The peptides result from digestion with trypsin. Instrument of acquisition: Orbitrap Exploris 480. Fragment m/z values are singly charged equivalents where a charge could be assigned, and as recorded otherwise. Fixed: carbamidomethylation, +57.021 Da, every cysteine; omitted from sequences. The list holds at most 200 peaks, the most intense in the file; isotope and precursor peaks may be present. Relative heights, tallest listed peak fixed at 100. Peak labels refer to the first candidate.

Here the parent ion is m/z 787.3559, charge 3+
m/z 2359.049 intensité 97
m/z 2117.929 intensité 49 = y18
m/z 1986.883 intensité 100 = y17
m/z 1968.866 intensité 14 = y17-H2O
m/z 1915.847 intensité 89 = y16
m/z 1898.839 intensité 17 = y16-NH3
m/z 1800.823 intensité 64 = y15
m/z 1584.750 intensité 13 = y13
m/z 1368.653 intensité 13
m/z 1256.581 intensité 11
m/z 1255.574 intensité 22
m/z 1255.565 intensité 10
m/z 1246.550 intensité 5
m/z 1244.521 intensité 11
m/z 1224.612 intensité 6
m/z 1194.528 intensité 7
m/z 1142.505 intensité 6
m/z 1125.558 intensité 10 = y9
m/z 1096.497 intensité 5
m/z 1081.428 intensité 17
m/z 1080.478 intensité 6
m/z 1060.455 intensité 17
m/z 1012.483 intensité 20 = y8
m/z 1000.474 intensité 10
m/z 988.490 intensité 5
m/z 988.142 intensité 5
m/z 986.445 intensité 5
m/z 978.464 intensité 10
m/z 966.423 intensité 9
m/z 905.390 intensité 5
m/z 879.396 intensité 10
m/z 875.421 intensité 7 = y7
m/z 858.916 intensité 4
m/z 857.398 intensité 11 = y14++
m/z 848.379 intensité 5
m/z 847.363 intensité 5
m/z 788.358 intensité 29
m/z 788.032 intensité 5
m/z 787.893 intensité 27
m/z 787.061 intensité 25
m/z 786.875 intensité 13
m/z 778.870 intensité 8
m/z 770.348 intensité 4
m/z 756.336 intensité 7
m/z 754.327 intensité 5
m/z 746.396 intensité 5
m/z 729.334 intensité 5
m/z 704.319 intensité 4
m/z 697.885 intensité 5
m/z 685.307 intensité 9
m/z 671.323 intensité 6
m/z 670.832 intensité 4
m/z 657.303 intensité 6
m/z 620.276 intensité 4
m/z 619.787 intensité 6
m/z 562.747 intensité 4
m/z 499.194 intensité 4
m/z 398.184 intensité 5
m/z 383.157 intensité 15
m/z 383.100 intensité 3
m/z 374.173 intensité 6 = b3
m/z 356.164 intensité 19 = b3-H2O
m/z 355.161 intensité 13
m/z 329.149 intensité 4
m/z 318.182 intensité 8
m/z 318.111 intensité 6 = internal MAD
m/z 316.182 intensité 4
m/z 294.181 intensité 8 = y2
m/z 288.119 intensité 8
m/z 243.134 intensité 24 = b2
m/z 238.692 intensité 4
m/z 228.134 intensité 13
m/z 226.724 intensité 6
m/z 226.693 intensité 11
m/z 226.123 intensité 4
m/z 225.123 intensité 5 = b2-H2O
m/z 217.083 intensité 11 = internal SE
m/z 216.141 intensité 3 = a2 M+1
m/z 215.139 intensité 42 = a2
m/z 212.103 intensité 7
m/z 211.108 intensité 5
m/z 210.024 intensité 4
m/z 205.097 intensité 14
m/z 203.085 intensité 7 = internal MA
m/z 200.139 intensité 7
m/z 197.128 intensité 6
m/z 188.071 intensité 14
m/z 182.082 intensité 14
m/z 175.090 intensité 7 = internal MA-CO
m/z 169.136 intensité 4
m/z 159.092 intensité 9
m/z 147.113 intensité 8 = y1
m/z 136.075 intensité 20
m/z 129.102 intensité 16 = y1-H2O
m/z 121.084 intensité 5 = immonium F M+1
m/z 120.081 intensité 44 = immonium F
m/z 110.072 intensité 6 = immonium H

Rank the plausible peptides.
ELMADSENMDVLHESHDIFK
Certainty: 99%

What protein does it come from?
E3 ubiquitin-protein ligase HERC2 (HERC2, O95714), residues 3907 to 3926.

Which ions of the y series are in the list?
y1, y2, y7, y8, y9, y13, y14, y15, y16, y17 and y18.

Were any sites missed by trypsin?
No missed cleavages.